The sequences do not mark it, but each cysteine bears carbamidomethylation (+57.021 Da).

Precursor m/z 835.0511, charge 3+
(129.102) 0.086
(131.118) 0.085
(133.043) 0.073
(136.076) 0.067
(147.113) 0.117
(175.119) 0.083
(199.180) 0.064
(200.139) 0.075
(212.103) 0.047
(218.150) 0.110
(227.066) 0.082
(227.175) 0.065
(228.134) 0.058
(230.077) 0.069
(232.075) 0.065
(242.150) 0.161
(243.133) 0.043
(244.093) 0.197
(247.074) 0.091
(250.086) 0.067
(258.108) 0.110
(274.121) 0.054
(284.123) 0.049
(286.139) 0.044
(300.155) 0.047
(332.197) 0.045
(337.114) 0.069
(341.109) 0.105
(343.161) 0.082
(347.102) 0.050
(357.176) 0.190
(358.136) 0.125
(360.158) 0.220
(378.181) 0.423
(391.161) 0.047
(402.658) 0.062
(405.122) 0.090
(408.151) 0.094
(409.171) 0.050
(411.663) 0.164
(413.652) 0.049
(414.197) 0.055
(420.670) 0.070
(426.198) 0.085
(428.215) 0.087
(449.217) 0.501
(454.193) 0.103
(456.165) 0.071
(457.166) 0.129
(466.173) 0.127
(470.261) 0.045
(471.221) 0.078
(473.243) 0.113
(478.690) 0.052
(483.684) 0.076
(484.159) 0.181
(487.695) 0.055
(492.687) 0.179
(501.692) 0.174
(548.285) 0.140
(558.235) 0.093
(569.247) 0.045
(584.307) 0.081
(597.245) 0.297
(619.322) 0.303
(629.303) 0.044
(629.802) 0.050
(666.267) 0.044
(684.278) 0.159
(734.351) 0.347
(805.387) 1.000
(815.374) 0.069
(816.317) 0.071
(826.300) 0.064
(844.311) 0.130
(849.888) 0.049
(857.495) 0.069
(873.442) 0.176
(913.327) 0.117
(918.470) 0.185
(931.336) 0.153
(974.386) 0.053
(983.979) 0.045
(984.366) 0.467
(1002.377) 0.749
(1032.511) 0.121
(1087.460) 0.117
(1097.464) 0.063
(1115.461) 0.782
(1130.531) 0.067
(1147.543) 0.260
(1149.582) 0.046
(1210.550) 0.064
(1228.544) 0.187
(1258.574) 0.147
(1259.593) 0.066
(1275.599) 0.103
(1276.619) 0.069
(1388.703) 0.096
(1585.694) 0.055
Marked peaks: y1 147.113 | y2 218.150 | y3 378.181 | y4 449.217 | y5 548.285 | y6 619.322 | y7 734.351 | y8 805.387 | y9 918.470 | y10 1032.511 | y11 1147.543 | y12 1275.599 | b3 347.102 | b4 484.159 | b5 597.245 | b6 684.278 | b7 844.311 | b8 931.336 | b8^2 466.173 | b9 1002.377 | b9^2 501.692 | b10 1115.461 | b10^2 558.235 | b11 1228.544 | b15^2 849.888 | y1-18 129.102 | y2-18 200.139 | y12-17 1258.574 | y12-18^2 629.303 | b6-18 666.267 | b7-18 826.300 | b7-18^2 413.652 | b8-18 913.327 | b8-18^2 457.166 | b9-18 984.366 | b9-18^2 492.687 | a4 456.165 | a5 569.247 | a7 816.317 | a9 974.386 | a10 1087.460 | LL-28 internal 199.180 | LL internal 227.175 | NI internal 228.134 | DN internal 230.077 | AC internal 232.075 | LQ internal 242.150 | QD internal 244.093 | ADA internal 258.108 | DAV internal 286.139 | IAD internal 300.155 | DNI internal 343.161 | LQD internal 357.176 | QDN internal 358.136 | DNIA internal 414.197 | LLQD internal 470.261 | LQDN internal 471.221 | imm C(cam) 133.043 | y12-18^2+i 629.802
Top hit: N[Deamidated]ACHLSCSALLQDNIADAVACAK (firm)
Mods: deamidation on N1
Molecular formula: C101H167N31O37S3
Precursor error: +0.5 ppm
Intensity explained: 76%
Protein match: Lysozyme C (LYZ, P61626)
Protein positions: 93-115
Residues the ladder does not order: N1-C3

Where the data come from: Taxonomy: Homo sapiens. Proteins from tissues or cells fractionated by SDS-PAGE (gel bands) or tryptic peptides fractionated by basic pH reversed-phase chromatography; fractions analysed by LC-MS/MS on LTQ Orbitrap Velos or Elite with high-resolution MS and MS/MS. Experimental condition: clinical group: histologically normal; time: adult; material: monocytes; extract: basic reversed-phase peptide fractionation; method: basic reversed-phase fractionation, LTQ Orbitrap Elite; fraction: 12. Precursor fragmentation: HCD.